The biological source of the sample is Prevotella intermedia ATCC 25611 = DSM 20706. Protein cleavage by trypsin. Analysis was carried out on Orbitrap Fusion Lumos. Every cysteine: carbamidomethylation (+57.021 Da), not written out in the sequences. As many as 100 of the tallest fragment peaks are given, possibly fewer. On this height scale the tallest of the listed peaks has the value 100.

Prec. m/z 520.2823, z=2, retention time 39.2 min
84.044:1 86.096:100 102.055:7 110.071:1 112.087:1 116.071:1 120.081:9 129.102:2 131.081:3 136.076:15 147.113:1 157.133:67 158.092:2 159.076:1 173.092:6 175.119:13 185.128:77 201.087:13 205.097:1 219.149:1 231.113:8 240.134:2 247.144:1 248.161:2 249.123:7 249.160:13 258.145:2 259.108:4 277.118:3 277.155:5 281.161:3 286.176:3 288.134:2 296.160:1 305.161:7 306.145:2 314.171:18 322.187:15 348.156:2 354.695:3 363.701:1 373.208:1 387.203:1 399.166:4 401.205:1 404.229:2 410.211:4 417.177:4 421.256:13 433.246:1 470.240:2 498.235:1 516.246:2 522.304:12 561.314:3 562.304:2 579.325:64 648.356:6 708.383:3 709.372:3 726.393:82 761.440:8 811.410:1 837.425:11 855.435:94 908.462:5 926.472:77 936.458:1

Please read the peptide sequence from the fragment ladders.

With a charge of 2+, the precursor at m/z 520.2823 amounts to 1038.550 Da as a neutral molecule.

Reading the y ions from the C-terminus, with water plus a proton (19.018) as the start:
y1 175.119: +156.101 = R
y2 322.187: +147.068 = F
y3 421.256: +99.069 = V
y4 522.304: +101.048 = T
y5 579.325: +57.021 = G
y6 726.393: +147.068 = F
y7 855.435: +129.042 = E
y8 926.472: +71.037 = A
Gap between the last y ion and the whole peptide (MH+): 113.09 = L/I

b fragments, read from the N-terminus, starting with one proton (1.007):
b2 185.128: +184.121 = maybe A + L/I; order not shown
b3 314.171: +129.043 = E

Peptide: IAEFGTVFR | calculated mass: 1038.550 Da. The ladders do not distinguish L from I.

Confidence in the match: 0.99
Fragment ions: 84.044 is immonium E-H2O; 86.096 is immonium L/I; 102.055 is immonium E; 112.087 is immonium R-NH3; 120.081 is immonium F; 131.081 is internal-GT-CO; 157.133 is a2; 158.092 is y1-NH3; 159.076 is internal-GT; 173.092 is internal-AE-CO; 175.119 is y1; 185.128 is b2; 201.087 is internal-AE; 205.097 is internal-FG; 219.149 is internal-VF-CO; 240.134 is internal-GTV-H2O; 247.144 is internal-VF; 249.123 is internal-EF-CO; 258.145 is internal-GTV; 259.108 is internal-EF-H2O; 277.118 is internal-EF; 281.161 is y5-H2O²⁺; 286.176 is a3; 288.134 is internal-FGT-H2O; 296.160 is b3-H2O; 305.161 is y2-NH3; 306.145 is internal-FGT; 314.171 is b3; 322.187 is y2; 348.156 is internal-AEF; 354.695 is y6-H2O²⁺; 363.701 is y6²⁺; 404.229 is y3-NH3; 421.256 is y3; 522.304 is y4; 561.314 is y5-H2O; 562.304 is y5-NH3; 579.325 is y5; 708.383 is y6-H2O; 709.372 is y6-NH3; 726.393 is y6; 837.425 is y7-H2O; 855.435 is y7; 908.462 is y8-H2O; 926.472 is y8